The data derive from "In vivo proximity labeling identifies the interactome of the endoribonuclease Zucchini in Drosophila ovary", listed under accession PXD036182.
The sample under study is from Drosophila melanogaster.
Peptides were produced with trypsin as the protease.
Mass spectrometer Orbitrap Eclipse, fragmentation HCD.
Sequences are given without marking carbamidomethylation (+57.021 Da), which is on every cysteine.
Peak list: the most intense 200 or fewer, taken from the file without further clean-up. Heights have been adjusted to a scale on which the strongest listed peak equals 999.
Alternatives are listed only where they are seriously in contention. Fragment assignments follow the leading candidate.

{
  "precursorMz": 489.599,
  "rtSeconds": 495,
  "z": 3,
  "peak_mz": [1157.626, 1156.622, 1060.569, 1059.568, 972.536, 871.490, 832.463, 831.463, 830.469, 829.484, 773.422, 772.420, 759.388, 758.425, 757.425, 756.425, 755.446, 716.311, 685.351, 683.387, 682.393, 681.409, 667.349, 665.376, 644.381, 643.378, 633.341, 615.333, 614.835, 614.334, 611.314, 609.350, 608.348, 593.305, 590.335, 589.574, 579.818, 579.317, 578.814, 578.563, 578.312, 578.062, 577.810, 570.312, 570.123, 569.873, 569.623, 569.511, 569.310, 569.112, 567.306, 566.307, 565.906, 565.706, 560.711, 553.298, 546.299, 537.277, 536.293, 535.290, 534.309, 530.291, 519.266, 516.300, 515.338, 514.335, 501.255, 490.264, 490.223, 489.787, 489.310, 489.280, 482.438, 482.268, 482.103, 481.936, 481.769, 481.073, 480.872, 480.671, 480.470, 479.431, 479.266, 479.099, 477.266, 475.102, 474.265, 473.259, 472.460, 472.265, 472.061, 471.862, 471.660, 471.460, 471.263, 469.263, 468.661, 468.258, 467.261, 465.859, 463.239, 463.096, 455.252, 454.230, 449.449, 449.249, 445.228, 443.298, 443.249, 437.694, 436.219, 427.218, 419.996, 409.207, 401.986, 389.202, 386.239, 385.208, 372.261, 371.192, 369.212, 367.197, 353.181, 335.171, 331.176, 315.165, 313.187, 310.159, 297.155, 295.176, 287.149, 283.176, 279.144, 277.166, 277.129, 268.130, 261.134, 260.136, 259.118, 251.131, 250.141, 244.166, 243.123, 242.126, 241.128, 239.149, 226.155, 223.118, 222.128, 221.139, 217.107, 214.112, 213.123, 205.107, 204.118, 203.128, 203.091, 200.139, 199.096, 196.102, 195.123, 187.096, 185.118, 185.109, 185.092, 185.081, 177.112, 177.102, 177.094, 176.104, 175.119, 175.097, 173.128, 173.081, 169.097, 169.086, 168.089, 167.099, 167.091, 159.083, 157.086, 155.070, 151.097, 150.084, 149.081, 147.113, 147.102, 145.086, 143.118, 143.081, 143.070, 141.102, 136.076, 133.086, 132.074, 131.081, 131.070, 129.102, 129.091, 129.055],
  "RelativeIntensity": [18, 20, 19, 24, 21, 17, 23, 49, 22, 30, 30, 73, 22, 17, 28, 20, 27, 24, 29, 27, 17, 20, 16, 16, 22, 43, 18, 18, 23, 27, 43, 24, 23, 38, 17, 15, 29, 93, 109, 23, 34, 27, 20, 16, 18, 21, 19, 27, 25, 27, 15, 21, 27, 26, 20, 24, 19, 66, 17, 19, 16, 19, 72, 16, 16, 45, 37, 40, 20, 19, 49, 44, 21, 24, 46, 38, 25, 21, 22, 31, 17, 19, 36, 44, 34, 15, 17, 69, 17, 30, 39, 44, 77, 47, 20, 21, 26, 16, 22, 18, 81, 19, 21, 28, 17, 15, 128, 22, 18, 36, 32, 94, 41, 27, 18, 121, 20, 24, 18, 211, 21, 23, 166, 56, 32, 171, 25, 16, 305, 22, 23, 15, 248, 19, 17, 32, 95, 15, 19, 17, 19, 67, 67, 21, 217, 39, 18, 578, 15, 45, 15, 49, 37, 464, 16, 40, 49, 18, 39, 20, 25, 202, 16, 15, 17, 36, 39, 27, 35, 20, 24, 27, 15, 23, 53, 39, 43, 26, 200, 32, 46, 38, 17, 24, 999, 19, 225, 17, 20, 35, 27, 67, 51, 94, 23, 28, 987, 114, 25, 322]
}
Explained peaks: 129.10 y1-H2O; 578.81 y11++; 579.32 y11++ M+1; 772.42 y7; 244.17 y2; 514.34 y5; 643.38 y6; 143.08 b2; 773.42 y7 M+1; 579.82 y11++ M+2; 614.33 y12++; 313.19 y6-H2O++; 1059.57 y10; 614.84 y12++ M+1; 443.30 y4; 644.38 y6 M+1; 972.54 y9; 1156.62 y11; 1060.57 y10 M+1; 147.11 y1; 530.29 y10++; 615.33 y12++ M+2; 1157.63 y11 M+1; 372.26 y3; 226.16 y2-H2O; 871.49 y8; 515.34 y5 M+1
Top candidate: AAPAPSTVEEAAKPK (confidence 80%); else none of these (confidence 20%)
Observed mass: 1465.775 Da